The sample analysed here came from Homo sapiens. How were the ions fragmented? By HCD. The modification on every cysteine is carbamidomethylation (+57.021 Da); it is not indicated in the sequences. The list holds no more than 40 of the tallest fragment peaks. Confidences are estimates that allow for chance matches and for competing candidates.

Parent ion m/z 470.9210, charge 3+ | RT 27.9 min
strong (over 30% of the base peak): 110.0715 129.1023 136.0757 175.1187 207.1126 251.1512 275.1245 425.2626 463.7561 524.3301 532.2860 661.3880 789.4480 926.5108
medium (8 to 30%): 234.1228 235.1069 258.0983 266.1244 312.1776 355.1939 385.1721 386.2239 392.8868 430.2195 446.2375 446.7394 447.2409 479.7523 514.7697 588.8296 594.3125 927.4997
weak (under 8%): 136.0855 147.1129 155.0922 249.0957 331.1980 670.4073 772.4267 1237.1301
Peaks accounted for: 175.1187 = y1+ | 312.1776 = y2+ | 425.2626 = y3+ | 524.3301 = y4+ | 661.3880 = y5+ | 331.1980 = y5++ | 789.4480 = y6+ | 926.5108 = y7+ | 463.7561 = y7++ | 532.2860 = y8++ | 355.1939 = y8+++ | 588.8296 = y9++ | 392.8868 = y9+++ | 447.2409 = y10+++ | 235.1069 = b2+ | 772.4267 = y6-NH3+ | 234.1228 = b4-H2O++ | 207.1126 = a2+ | 251.1512 = internal IH | 266.1244 = internal HQ | 275.1245 = internal HH | 110.0715 = imm. H | 136.0757 = imm. Y
Call: AYIHHQHVLHR
How sure: almost certain
Molecular formula: C64H95N23O14; Precursor error: -1.2 ppm; Neutral mass: 1409.741 Da